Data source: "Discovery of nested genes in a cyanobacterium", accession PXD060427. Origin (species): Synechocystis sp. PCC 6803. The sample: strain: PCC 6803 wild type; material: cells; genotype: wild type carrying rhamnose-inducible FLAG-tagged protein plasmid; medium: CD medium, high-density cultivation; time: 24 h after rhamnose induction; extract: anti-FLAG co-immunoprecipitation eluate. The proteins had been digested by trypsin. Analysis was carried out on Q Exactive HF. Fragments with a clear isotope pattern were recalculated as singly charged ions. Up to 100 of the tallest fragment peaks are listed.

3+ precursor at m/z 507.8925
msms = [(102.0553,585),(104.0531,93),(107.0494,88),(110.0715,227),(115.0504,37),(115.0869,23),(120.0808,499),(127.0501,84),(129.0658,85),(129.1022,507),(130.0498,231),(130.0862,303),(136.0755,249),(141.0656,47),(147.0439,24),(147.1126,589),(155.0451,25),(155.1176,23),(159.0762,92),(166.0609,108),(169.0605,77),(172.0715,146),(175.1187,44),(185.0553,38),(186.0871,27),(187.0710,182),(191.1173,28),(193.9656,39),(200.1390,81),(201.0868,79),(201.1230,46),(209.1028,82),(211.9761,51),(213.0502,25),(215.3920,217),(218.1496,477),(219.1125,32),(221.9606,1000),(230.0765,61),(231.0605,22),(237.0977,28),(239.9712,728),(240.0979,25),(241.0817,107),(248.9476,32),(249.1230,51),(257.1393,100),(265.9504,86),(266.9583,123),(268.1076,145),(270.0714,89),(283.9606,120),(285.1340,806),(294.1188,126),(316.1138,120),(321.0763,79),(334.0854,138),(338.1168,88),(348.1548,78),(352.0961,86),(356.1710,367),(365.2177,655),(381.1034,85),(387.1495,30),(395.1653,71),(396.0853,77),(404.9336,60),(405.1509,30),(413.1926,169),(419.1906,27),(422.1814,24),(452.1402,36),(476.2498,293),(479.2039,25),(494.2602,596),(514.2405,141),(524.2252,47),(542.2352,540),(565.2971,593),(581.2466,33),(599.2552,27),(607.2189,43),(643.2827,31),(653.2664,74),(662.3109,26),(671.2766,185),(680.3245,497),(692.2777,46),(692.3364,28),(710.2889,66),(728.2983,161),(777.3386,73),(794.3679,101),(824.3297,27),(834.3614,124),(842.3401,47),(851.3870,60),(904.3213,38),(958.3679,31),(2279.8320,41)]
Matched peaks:
| m/z | ion |
|---|---|
| 147.1126 | y1 +K |
| 218.1496 | y2 +A |
| 365.2177 | y3 +F |
| 494.2602 | y4 +E |
| 565.2971 | y5 +A |
| 680.3245 | y6 +D |
| 794.3679 | y7 +N |
| 851.3870 | y8 +G |
| 285.1340 | b2 +FH |
| 356.1710 | b3 +A |
| 413.1926 | b4 +G |
| 542.2352 | b5 +E |
| 671.2766 | b6 +E |
| 728.2983 | b7 +G |
| 842.3401 | b8 +N |
| 129.1022 | y1-H2O |
| 130.0862 | y1-NH3 |
| 200.1390 | y2-H2O |
| 201.1230 | y2-NH3 |
| 476.2498 | y4-H2O |
| 662.3109 | y6-H2O |
| 777.3386 | y7-NH3 |
| 834.3614 | y8-NH3 |
| 524.2252 | b5-H2O |
| 653.2664 | b6-H2O |
| 710.2889 | b7-H2O |
| 824.3297 | b8-H2O |
| 257.1393 | a2 |
| 514.2405 | a5 |
| 643.2827 | a6 |
| 129.0658 | internal-AG |
| 159.0762 | internal-GE-CO |
| 169.0605 | internal-GE-H2O |
| 172.0715 | internal-GN |
| 187.0710 | internal-GE |
| 191.1173 | internal-FA-CO |
| 201.0868 | internal-AE |
| 209.1028 | internal-HA |
| 219.1125 | internal-FA |
| 230.0765 | internal-ND |
| 316.1138 | internal-GEE |
| 348.1548 | internal-AEF |
| 387.1495 | internal-AGEE |
| 395.1653 | internal-HAGE |
| 419.1906 | internal-AEFA |
| 102.0553 | imm E |
| 110.0715 | imm H |
| 120.0808 | imm F |
Candidate: FHAGEEGNDAEFAK
Assignment confidence: very strong
Elemental formula: C66H92N18O24 | From protein: Phosphoglycerate kinase (pgk, P74421) | Residues: 123-136 | Organism: Synechocystis sp.